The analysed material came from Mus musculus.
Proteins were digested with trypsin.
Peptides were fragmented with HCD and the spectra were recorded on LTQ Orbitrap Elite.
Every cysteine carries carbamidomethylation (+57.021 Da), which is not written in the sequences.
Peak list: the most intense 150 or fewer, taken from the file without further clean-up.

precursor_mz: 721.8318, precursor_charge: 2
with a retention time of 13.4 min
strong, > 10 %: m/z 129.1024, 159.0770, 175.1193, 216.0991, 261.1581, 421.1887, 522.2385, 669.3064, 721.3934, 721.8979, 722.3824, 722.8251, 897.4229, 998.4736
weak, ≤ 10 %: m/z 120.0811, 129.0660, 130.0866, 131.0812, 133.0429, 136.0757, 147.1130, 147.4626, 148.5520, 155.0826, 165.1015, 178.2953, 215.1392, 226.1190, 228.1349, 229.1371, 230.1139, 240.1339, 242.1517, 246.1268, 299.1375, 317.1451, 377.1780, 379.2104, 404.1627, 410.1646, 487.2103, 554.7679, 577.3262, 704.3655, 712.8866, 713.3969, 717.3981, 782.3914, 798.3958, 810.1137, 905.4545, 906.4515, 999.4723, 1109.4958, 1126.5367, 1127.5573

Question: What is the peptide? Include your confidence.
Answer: TGGTQTDLFTCNK
Estimated confidence: high

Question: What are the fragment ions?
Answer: 147.1130 = y1, 261.1581 = y2, 421.1887 = y3, 522.2385 = y4, 669.3064 = y5, 782.3914 = y6, 897.4229 = y7, 998.4736 = y8, 1126.5367 = y9, 159.0770 = b2, 216.0991 = b3, 317.1451 = b4, 129.1024 = y1-H2O, 130.0866 = y1-NH3, 404.1627 = y3-NH3, 1109.4958 = y9-NH3, 554.7679 = y9-H2O++, 299.1375 = b4-H2O, 131.0812 = a2, 230.1139 = int(TQ), 120.0811 = imm F, 133.0429 = imm C(cam), 999.4723 = y8 isotope

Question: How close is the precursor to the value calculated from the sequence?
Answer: Using the theoretical m/z of 721.8326, one obtains an error of -1.2 ppm.

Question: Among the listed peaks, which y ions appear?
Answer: y1, y2, y3, y4, y5, y6, y7, y8 and y9.

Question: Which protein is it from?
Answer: Transcription elongation factor A protein 2 (Tcea2, Q9QVN7), residues 251 to 263.